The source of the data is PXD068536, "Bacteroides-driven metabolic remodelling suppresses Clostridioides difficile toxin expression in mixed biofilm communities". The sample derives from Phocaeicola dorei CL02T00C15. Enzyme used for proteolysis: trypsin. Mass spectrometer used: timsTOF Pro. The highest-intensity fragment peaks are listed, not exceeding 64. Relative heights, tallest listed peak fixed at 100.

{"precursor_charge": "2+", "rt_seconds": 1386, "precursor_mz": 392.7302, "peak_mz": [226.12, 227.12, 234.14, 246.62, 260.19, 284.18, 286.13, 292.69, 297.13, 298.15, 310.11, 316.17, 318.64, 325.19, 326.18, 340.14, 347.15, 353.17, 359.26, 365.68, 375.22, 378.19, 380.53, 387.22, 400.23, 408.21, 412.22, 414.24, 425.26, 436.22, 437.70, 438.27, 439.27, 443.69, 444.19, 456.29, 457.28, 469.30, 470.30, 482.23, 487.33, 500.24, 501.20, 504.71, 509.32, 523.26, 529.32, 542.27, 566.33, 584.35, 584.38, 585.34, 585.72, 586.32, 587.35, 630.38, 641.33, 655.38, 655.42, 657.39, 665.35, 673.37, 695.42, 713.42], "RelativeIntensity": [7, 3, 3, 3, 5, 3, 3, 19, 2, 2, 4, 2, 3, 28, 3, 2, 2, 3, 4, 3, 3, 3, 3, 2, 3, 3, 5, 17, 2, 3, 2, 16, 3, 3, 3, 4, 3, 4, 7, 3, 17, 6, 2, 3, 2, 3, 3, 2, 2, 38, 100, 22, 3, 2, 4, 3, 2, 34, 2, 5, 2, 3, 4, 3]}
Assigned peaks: 260.19: y2 +IK, 359.26: y3 +V, 487.33: y4 +Q, 584.38: y5 +P, 292.69: y5 2+, 713.42: y6 +E, 470.30: y4-NH3, 284.18: y5-NH3 2+, 695.42: y6-H2O, 325.19: internal-PQV, 438.27: internal-PQVI
Sequences that fit:
* AEPQVIK, very high, 99%
Chemical formula: C35H61N9O11; Mass error: -4.1 ppm; Bonds covered: 5 of 6; Species: Phocaeicola dorei; Measured neutral mass: 783.446 Da